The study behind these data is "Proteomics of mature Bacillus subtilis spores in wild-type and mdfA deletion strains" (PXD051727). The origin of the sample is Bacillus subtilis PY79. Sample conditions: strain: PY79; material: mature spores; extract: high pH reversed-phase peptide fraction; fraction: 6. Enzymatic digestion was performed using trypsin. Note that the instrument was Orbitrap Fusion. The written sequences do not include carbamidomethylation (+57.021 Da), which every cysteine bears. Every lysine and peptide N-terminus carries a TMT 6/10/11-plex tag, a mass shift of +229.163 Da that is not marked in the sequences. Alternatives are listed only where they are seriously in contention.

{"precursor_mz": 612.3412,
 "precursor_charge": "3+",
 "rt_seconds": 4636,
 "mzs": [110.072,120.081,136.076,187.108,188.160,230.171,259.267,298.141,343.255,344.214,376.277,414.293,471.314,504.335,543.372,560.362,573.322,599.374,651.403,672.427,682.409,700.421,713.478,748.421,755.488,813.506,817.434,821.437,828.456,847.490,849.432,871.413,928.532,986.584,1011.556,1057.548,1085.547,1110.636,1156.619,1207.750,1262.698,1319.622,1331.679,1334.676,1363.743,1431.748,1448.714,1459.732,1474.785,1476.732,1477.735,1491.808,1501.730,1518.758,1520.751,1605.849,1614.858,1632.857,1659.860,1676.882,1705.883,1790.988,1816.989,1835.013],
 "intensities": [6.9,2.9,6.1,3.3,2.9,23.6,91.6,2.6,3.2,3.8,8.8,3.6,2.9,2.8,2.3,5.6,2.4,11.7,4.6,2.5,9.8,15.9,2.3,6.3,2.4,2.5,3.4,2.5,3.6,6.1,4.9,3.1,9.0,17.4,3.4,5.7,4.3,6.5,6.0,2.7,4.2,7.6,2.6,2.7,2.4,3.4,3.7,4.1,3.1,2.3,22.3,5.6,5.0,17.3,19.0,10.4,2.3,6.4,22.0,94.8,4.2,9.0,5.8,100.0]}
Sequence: NQTFELTVFQK with a sodium ion in place of a proton (+21.982 Da) (unlocalised)
Confidence: possible, 40%
Next best: something unlisted (possible, 60%)
Neutral mass: 1834.002 Da
Fragment ions:
1835.01 prec
230.17 whole tag
376.28 y1
1057.55 a7
1491.81 y10
651.40 y3
1085.55 b7
1262.70 y8
1459.73 b10
344.21 b1
1431.75 a10
871.41 b5
1474.79 y10-NH3
120.08 imm(F)
504.34 y2
1331.68 b9
573.32 b3
1363.74 y9